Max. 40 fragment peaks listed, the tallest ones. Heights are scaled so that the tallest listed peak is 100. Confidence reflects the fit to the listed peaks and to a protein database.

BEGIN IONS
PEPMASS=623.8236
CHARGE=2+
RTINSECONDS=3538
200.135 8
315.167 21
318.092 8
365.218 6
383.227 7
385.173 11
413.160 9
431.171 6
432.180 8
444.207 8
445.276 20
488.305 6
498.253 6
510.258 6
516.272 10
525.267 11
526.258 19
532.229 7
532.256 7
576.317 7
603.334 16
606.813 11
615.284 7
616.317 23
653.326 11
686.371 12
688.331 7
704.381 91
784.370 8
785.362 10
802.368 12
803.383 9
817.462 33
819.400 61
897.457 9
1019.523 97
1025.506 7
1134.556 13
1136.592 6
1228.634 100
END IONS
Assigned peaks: y4 at 445.276, y5 +M at 576.317, y6 +Q at 704.381, y7 +D at 819.400, y9 +SI at 1019.523, y9^2 at 510.258, b3 +QVS at 315.167, b7 at 802.368, b5-18 at 525.267, b5-17 at 526.258, b6-18 at 653.326, b7-18 at 784.370, b7-17 at 785.362, b8-18 at 897.457, b9-18 at 1025.506, a2 at 200.135, internal SIDQ at 444.207
Call: QVSIDQMLQGK 0.99
PTMs: none
Molecular formula: C52H91N15O18S
Matched intensity: 55%
Backbone bonds with an ion: 6 of 10
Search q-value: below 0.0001
Order not shown by the fragments: Q1-V2, L8-K11
Likely also present: LDDSITDVIEK/2 at m/z 624.32, with y4 at 488.305, y5 at 603.334, y7 at 817.462, y10 at 1134.556

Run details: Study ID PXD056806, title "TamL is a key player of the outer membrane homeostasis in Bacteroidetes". Source organism: Flavobacterium johnsoniae. Sample details: medium: CYE medium. Protease for the digest: trypsin. MS/MS acquired on timsTOF Pro.